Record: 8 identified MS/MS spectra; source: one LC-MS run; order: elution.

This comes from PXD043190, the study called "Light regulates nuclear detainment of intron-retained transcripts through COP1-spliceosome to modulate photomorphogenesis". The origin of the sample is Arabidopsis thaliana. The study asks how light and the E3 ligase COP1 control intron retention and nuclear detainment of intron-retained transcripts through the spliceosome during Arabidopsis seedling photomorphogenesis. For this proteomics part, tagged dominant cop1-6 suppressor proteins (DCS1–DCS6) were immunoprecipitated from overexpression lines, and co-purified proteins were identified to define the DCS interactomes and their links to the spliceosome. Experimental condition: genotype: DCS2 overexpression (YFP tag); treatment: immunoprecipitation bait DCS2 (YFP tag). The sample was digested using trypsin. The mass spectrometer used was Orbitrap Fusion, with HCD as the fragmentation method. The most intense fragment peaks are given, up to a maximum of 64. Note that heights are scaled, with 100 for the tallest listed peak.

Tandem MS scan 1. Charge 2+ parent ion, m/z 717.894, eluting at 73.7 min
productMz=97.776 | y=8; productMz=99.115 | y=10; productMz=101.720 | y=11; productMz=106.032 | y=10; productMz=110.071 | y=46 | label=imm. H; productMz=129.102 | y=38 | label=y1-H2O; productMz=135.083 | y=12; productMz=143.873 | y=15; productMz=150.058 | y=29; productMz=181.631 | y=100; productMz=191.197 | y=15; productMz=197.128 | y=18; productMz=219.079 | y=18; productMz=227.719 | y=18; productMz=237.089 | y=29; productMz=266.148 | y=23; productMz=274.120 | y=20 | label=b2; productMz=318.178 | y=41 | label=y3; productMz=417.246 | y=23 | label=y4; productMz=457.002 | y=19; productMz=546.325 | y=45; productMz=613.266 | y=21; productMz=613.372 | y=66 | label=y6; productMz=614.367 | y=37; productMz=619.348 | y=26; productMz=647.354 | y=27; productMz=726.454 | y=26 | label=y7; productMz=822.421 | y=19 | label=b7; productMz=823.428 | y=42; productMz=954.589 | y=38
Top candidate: SWAHNLLPVVGNK
Conf.: 0.90
Alternatives: none found
Bonds covered: 5 of 12
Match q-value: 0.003
Precursor neutral mass: 1433.773 Da

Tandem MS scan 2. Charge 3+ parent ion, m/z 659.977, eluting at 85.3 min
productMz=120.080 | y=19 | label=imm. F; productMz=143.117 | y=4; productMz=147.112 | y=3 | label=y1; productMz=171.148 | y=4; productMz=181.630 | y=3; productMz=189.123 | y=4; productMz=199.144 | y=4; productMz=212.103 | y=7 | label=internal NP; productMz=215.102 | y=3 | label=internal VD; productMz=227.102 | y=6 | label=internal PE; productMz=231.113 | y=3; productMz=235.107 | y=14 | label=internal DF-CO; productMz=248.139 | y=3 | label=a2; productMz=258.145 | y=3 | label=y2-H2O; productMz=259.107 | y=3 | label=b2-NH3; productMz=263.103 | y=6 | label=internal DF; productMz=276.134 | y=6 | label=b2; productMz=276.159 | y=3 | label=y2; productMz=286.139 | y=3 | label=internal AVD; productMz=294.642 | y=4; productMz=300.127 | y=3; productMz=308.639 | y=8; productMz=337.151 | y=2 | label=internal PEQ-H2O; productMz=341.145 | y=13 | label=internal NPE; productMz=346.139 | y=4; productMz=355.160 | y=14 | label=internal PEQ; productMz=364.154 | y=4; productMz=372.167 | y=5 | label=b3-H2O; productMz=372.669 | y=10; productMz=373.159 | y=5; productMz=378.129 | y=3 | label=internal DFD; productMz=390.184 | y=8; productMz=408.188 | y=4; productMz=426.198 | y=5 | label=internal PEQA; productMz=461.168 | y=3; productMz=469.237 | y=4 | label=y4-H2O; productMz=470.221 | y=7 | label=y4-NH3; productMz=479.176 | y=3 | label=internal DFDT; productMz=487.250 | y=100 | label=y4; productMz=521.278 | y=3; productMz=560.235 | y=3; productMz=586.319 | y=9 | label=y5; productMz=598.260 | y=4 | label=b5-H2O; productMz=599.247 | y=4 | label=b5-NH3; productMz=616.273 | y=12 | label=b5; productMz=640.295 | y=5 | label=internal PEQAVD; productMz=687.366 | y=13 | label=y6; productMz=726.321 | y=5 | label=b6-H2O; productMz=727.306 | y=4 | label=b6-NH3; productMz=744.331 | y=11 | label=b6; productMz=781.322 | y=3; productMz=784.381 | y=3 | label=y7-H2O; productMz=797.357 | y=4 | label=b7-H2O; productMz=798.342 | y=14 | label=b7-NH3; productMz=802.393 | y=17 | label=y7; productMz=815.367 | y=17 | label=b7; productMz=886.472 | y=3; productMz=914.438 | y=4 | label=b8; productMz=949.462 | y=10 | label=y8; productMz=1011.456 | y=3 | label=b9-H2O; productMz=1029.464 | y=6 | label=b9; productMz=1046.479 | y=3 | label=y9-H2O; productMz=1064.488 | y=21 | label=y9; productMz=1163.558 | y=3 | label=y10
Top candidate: QFNPEQAVDFDTVPNEK
Conf.: 0.99
Alternatives: none found
Bonds covered: 12 of 16
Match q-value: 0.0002
Taxon: Arabidopsis thaliana
Precursor neutral mass: 1976.909 Da

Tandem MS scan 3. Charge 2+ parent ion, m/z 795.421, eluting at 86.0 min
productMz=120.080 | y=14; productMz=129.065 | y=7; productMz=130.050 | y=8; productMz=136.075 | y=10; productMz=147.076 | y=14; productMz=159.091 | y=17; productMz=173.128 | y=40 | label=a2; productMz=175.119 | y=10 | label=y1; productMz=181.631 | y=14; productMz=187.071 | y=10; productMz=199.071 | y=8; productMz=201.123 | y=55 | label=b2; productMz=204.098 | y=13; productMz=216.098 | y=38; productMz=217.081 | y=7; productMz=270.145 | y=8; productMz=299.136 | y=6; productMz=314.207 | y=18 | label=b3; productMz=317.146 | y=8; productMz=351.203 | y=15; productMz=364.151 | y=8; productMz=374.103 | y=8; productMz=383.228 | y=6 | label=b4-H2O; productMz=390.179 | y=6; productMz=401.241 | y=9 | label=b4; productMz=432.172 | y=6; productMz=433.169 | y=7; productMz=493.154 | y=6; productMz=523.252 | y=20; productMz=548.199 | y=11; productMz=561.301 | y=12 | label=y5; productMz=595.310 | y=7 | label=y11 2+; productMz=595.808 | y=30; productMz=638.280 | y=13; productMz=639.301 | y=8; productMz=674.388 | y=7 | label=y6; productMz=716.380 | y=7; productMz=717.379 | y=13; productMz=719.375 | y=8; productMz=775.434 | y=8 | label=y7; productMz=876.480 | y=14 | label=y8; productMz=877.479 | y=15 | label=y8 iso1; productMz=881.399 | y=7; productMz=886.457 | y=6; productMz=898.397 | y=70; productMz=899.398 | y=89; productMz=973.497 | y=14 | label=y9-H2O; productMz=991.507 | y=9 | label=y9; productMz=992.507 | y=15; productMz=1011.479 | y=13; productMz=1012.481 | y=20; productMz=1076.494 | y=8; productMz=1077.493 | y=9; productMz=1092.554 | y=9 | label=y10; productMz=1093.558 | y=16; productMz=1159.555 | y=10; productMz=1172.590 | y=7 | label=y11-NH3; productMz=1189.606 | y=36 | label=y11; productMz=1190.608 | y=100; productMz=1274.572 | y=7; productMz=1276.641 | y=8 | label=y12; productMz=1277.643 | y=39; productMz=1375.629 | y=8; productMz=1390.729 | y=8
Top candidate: SLLSPTDTTLGSIER
Conf.: 0.99
Alternatives: none found
Bonds covered: 10 of 14
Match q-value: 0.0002
Precursor neutral mass: 1588.827 Da

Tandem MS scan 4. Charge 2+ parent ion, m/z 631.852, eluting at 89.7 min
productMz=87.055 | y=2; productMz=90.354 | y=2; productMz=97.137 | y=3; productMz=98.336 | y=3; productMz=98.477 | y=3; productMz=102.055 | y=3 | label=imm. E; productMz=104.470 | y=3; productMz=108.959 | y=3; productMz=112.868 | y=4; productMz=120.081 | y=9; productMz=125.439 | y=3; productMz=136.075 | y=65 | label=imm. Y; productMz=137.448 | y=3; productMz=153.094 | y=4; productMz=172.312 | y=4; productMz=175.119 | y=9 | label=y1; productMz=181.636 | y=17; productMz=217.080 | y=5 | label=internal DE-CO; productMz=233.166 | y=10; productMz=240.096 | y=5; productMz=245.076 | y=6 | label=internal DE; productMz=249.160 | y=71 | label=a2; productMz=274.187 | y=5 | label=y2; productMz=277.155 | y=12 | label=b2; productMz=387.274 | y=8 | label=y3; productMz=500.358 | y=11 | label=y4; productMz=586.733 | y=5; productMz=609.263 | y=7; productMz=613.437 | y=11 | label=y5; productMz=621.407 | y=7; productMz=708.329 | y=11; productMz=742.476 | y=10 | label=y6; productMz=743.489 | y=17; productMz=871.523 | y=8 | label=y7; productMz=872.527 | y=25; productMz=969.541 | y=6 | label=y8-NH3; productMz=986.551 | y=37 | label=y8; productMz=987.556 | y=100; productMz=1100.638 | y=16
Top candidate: YLDEEILIVR
Conf.: 0.99
Alternatives: none found
Bonds covered: 8 of 9
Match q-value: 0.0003
Taxon: Arabidopsis thaliana
Precursor neutral mass: 1261.689 Da

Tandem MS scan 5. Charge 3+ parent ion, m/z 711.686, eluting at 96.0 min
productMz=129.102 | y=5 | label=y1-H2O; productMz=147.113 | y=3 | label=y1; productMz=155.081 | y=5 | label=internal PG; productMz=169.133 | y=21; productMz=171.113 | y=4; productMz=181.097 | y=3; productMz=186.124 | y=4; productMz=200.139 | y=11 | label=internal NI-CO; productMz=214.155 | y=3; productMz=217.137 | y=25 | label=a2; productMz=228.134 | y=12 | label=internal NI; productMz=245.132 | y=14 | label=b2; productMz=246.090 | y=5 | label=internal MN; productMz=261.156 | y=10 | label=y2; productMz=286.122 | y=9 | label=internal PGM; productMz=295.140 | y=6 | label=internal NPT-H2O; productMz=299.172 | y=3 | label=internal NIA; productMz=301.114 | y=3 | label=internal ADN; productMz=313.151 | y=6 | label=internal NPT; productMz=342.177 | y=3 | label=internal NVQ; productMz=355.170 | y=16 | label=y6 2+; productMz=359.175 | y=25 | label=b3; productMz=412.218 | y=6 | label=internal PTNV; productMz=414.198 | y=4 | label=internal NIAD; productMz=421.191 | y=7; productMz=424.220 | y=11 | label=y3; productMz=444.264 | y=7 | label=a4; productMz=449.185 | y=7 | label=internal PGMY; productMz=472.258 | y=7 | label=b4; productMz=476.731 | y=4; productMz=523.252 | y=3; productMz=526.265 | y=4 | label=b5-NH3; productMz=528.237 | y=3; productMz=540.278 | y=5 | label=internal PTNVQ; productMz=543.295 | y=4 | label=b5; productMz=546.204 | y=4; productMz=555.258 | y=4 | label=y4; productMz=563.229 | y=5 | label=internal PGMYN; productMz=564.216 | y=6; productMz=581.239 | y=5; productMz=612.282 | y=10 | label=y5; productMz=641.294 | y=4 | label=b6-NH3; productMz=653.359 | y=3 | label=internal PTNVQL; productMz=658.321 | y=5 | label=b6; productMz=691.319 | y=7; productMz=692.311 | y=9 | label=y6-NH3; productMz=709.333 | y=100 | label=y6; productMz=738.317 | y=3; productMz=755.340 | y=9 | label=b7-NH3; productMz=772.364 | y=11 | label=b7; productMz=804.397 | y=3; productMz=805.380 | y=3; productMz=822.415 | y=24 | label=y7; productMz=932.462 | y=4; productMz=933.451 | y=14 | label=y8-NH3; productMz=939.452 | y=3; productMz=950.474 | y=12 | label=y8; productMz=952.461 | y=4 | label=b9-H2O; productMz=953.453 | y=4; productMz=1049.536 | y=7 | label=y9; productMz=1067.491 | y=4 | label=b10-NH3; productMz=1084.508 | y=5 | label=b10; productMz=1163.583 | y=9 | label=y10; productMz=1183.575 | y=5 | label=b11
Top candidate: LMNIADNPTNVQLPGMYNK
Conf.: 0.99
Alternatives: none found
Bonds covered: 16 of 18
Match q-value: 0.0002
Precursor neutral mass: 2132.036 Da

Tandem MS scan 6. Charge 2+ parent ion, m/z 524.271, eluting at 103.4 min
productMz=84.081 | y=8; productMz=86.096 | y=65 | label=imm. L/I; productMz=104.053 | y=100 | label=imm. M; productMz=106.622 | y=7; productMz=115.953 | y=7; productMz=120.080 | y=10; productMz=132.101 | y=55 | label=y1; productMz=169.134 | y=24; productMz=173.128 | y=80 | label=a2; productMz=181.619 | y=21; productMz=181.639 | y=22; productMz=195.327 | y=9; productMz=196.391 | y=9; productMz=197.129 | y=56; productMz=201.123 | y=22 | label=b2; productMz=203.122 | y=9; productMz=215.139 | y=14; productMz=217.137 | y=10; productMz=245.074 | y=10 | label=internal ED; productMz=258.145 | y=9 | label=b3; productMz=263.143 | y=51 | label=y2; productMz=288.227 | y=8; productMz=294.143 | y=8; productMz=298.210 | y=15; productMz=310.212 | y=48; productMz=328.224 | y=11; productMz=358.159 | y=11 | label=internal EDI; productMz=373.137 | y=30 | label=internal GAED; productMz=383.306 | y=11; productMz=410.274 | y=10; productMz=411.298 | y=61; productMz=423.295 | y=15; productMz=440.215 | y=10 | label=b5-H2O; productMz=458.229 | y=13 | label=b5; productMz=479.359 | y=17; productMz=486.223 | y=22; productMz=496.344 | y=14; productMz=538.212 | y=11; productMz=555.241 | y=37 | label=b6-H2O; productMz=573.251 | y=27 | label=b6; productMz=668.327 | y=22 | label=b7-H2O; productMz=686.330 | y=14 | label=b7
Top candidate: SIGAEDIVML
Conf.: 0.99
Alternatives: none found
Bonds covered: 7 of 9
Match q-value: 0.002
Precursor neutral mass: 1046.527 Da

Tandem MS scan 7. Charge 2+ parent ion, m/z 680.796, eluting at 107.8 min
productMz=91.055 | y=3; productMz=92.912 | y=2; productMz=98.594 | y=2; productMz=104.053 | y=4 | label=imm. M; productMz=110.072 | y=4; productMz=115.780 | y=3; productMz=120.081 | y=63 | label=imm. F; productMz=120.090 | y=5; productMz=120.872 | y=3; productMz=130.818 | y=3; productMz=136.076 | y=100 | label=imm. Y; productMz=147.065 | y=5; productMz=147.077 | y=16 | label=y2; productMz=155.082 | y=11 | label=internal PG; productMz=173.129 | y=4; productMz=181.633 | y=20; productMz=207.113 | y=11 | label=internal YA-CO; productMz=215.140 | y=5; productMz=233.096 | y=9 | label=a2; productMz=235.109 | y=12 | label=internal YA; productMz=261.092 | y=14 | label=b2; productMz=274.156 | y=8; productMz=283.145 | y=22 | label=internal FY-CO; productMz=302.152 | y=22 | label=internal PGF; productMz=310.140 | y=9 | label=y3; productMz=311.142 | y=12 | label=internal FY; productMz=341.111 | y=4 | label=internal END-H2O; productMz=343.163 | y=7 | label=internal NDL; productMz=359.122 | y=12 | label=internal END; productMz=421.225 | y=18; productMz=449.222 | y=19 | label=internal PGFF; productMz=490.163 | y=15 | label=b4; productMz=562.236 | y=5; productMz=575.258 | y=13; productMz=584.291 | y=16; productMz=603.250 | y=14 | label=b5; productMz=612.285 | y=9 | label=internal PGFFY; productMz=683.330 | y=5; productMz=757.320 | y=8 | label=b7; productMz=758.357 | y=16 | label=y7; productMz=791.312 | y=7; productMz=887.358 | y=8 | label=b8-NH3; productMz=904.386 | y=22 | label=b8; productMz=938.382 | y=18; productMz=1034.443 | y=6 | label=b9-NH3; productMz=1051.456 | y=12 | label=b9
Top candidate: MENDLPGFFYAG
Conf.: 0.99
Alternatives: none found
Bonds covered: 7 of 11
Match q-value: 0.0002
Precursor neutral mass: 1359.577 Da

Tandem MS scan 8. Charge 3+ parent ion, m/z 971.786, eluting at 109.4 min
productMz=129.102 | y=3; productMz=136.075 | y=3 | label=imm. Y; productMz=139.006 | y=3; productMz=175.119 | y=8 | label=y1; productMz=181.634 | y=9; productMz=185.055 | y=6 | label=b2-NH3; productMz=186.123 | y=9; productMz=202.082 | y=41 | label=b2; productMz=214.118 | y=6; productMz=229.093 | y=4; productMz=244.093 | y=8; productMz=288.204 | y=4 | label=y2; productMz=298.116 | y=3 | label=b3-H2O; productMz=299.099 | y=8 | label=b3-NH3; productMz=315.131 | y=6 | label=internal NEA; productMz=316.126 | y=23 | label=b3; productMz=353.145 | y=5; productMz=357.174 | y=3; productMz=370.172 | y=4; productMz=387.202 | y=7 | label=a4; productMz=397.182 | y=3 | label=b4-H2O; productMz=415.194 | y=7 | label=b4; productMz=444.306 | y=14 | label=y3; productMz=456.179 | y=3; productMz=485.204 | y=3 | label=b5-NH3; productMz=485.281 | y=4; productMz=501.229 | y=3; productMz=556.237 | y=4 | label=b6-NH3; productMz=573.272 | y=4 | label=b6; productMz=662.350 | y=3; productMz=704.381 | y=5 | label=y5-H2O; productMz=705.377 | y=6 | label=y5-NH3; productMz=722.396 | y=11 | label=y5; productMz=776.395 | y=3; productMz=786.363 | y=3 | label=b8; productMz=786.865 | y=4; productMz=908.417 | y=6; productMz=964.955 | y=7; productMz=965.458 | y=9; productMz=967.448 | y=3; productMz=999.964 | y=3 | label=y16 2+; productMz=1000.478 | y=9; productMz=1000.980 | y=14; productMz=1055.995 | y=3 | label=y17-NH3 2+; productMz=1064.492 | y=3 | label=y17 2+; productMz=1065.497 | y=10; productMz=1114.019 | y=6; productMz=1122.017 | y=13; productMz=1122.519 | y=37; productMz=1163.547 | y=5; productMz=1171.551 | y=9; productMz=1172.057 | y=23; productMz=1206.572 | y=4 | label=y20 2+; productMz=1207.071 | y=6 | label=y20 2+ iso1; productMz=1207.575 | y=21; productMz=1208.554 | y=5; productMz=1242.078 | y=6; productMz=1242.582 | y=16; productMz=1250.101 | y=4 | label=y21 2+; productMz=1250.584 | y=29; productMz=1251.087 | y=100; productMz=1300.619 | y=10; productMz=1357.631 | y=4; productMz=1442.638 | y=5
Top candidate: SNNVSAVNEALNEIYAEEEDYDRLR
Conf.: 0.90
Alternatives: none found
Bonds covered: 11 of 24
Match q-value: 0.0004
Precursor neutral mass: 2912.336 Da